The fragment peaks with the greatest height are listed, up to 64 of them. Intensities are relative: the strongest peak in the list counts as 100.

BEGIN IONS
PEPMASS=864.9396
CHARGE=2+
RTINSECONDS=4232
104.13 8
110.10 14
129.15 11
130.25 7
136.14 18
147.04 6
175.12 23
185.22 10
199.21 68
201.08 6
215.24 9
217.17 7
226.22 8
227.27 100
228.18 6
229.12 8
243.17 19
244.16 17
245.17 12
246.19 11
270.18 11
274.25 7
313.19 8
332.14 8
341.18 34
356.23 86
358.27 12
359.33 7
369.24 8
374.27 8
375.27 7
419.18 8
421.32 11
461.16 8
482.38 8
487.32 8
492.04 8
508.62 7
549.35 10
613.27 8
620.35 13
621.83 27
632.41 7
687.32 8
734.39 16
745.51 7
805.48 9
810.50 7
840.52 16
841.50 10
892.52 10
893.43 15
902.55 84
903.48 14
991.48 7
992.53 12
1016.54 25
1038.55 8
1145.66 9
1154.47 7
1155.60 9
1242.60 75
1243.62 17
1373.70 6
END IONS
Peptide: LLEMPENPANAQFVR
Conf.: 0.99
Other contenders: n/a
Mods: none
Matched intensity: 60%
Bond coverage: 13 of 14
Precursor neutral mass: 1727.865 Da
Peak assignments: {"b2": 227.27, "b3": 356.23, "y8": 902.55, "y11": 1242.60, "a2": 199.21, "y11^2+": 621.83, "y9": 1016.54, "y1": 175.12, "y11 isotope": 1243.62, "y6": 734.39, "y8 isotope": 903.48, "y5": 620.35, "y3": 421.32, "y4": 549.35, "y10": 1145.66, "y7": 805.48, "y12^2+": 687.32, "imm M": 104.13, "b4": 487.32, "b7-NH3": 810.50, "y2": 274.25, "y12": 1373.70}

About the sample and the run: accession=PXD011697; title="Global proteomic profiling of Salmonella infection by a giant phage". The sample: organism: Salmonella enterica serovar Typhimurium; material: cells; medium: M9CA medium with glucose. Proteins were proteolysed with trypsin. MS/MS acquired on Orbitrap Fusion Lumos. Fragments were measured at unit resolution, so match them within 0.5 m/z.